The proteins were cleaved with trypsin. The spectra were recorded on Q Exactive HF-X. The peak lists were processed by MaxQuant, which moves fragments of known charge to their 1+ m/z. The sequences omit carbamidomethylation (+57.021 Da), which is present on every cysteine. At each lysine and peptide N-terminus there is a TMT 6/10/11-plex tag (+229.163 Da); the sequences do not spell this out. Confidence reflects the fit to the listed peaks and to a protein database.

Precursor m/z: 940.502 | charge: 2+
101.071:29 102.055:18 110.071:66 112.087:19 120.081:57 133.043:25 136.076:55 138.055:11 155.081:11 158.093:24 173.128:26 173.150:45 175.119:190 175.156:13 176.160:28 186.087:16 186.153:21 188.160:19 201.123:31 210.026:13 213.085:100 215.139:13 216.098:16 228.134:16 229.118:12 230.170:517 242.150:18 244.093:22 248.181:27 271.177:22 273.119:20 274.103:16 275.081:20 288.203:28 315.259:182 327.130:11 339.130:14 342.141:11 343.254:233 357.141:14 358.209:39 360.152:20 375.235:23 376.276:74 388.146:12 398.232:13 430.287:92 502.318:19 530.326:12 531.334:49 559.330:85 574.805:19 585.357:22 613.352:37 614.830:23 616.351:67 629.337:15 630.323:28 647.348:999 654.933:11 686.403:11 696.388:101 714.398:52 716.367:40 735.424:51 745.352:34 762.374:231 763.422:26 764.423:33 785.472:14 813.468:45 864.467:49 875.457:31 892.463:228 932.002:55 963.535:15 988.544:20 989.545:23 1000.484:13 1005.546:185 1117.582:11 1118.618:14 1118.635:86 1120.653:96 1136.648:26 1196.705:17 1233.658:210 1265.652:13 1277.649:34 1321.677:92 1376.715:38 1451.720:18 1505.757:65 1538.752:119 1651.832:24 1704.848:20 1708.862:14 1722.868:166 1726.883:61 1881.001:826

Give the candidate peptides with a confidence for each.
ISEGFELLN(deam)SGQSIR
How sure: firm
Competing matches: none found

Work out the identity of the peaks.
101.071 (immonium Q), 102.055 (immonium E), 112.087 (immonium R-NH3), 120.081 (immonium F), 158.093 (y1-NH3), 173.128 (int(SI-CO)), 175.119 (y1), 186.087 (int(GQ)), 201.123 (int(SI)), 216.098 (int(QS)), 229.118 (int(LN(deam))), 230.170 (cleaved tag), 271.177 (y2-NH3), 273.119 (int(SGQ)), 274.103 (int(SEG)), 288.203 (y2), 315.259 (a1), 343.254 (b1), 358.209 (y3-NH3), 360.152 (int(SGQS)), 375.235 (y3), 388.146 (int(N(deam)SGQ)), 430.287 (b2), 531.334 (a3), 559.330 (b3), 616.351 (b4), 629.337 (y6-H2O), 630.323 (y6-NH3), 647.348 (y6), 735.424 (a5), 745.352 (y7-NH3), 762.374 (y7), 763.422 (b5), 864.467 (a6), 875.457 (y8), 892.463 (b6), 988.544 (y9), 989.545 (y9 iso1), 1005.546 (b7), 1117.582 (y10), 1118.635 (b8), 1233.658 (b9), 1321.677 (y12), 1505.757 (b12)

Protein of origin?
All-trans-retinol dehydrogenase [NAD(+)] ADH7 (ADH7, P40394), residues 367 to 381.

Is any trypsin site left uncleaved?
No.